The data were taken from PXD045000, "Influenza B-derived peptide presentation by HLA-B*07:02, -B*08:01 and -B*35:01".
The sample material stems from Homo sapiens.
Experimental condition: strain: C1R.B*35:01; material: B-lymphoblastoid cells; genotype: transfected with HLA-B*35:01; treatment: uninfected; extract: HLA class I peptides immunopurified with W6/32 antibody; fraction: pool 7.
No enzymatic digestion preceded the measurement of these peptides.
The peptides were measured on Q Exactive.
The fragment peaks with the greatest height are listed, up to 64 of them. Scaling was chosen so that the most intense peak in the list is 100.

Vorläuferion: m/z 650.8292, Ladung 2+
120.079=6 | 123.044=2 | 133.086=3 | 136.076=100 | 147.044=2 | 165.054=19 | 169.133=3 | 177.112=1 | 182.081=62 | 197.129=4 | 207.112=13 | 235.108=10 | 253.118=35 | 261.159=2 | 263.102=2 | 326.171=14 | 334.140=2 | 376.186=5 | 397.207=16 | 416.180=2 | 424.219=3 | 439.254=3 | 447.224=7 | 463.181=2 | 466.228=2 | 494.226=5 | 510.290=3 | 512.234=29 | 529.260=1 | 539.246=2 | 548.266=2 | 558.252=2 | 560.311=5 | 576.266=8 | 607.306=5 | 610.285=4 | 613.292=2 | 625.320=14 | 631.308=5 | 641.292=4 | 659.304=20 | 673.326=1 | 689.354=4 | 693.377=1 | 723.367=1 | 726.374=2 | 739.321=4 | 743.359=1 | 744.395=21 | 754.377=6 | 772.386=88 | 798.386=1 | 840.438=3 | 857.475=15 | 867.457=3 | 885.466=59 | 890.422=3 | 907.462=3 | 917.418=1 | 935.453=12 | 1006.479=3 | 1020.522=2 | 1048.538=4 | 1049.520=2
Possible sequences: {"IPVEADFLYAY": "almost certain, 99%"}
Molecular formula: C64H89N11O18; Calculated mass: 1299.6387 Da; Matched intensity: 82%; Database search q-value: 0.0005; Protein's organism: Homo sapiens; Order not shown by the fragments: I1-E4
Ion assignments:
- F immonium, 120.079
- Y immonium, 136.076
- internal PV-CO, 169.133
- y(1), 182.081
- internal PV, 197.129
- y(2)-H2O, 235.108
- y(2), 253.118
- internal FL, 261.159
- internal DF, 263.102
- internal PVE, 326.171
- internal ADF, 334.140
- internal DFL, 376.186
- internal PVEA, 397.207
- y(3), 416.180
- internal FLY, 424.219
- b(4), 439.254
- internal ADFL, 447.224
- internal EADF, 463.181
- b(5), 510.290
- internal PVEAD, 512.234
- y(4), 529.260
- internal DFLY, 539.246
- b(6)-H2O, 607.306
- b(6), 625.320
- internal PVEADF, 659.304
- a(7), 744.395
- b(7)-H2O, 754.377
- b(7), 772.386
- a(8), 857.475
- b(8)-H2O, 867.457
- b(8), 885.466
- b(9), 1048.538